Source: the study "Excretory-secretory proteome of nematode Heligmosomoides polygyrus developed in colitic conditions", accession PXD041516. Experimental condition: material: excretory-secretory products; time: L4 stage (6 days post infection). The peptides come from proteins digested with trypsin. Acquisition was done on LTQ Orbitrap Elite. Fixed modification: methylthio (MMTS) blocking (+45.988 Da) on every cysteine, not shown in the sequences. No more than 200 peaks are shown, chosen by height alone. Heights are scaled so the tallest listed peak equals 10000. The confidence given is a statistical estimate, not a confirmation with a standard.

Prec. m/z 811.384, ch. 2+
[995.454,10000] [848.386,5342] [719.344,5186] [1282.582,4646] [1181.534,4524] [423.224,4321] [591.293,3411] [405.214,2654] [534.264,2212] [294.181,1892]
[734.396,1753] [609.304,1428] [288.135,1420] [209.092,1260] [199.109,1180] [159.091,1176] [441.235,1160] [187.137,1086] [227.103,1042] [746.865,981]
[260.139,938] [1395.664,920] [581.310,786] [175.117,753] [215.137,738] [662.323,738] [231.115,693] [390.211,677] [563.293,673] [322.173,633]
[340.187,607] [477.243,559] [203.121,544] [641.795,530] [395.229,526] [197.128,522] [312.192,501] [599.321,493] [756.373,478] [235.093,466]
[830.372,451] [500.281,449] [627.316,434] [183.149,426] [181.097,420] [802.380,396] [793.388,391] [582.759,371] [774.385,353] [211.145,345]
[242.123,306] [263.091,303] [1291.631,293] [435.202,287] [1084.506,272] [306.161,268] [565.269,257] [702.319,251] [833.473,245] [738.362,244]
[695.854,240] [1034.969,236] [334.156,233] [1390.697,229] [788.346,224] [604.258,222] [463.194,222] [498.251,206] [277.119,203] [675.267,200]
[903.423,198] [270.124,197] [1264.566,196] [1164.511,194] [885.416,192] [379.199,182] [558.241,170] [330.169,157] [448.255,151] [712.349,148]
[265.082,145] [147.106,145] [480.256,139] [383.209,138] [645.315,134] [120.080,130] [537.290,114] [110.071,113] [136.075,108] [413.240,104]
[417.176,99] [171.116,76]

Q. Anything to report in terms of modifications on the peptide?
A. None to report.

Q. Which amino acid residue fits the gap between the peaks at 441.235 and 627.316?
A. The match is tryptophan (W): gap 186.081, residue mass 186.079.

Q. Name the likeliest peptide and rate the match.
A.
1. EPITWFEGQGSSQR, 99%

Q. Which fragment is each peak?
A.
120.080 F immonium
159.091 W immonium
175.117 y1
183.149 internal PI-CO
197.128 internal IT-H2O
199.109 a2
209.092 b2-H2O
211.145 internal PI
215.137 internal IT
227.103 b2
260.139 internal TW-CO
270.124 internal TW-H2O
277.119 internal FE
288.135 internal TW
306.161 internal WF-CO
312.192 a3
322.173 b3-H2O
334.156 internal WF
340.187 b3
390.211 y3
413.240 a4
423.224 b4-H2O
435.202 internal TWF
441.235 b4
477.243 y4
534.264 y5
582.759 y10-NH3^2
599.321 a5
609.304 b5-H2O
627.316 b5
641.795 y11^2
662.323 y6
702.319 y7-NH3
719.344 y7
746.865 y13^2
756.373 b6-H2O
774.385 b6
802.380 prec-H2O^2
830.372 y8-H2O
848.386 y8
885.416 b7-H2O
903.423 b7
995.454 y9
1164.511 y10-NH3
1181.534 y10
1264.566 y11-H2O
1282.582 y11
1395.664 y12

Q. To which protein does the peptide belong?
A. legumain (A0A8L8JU57), residues 282 to 295; number of other genes with the same peptide: 1.

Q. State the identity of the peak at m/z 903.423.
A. What appears at m/z 903.423 is b7, namely the first 7 residues (EPITWFE), charge 1+.